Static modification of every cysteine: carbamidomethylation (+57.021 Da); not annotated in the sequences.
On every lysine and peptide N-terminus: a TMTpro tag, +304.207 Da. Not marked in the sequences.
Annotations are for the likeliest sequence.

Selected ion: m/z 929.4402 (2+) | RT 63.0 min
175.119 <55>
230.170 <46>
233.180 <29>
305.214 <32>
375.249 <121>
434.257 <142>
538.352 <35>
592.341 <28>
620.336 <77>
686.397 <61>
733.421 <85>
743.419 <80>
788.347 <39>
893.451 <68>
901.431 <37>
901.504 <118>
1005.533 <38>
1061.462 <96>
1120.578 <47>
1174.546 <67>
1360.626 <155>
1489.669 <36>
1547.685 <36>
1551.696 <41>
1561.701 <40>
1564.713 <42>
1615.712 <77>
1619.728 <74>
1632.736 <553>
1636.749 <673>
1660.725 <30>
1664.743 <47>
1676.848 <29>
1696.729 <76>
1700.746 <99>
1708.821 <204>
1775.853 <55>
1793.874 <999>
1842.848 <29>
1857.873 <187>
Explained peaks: y1 = 175.119 | b1 = 434.257 | b2 = 620.336 | b3 = 733.421 | b4 = 893.451 | b6 = 1120.578 | y6-64 = 788.347 | y7-64 = 901.431 | y8-64 = 1061.462 | y9-64 = 1174.546 | y10-64 = 1360.626 | a2 = 592.341 | precursor = 1857.873 | tag ion = 305.214
Top hit: EWLCLNCQM[+15.9949]QR
Reliability: strong
Explained intensity: 23%
Bonds covered: 6 of 10
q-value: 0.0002

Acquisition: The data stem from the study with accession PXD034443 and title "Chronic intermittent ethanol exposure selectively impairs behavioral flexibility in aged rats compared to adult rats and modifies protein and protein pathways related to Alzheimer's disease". Source organism: Rattus norvegicus. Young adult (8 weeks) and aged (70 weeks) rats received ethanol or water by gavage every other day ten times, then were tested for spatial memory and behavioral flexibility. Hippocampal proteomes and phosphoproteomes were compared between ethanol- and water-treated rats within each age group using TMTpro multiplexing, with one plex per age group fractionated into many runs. Sample details: material: hippocampus; time: aged (70 weeks old at start); tmt mix: ethanol gavage and water gavage rats; fraction: 8. The proteins had been digested by trypsin. The instrument used was Q Exactive HF.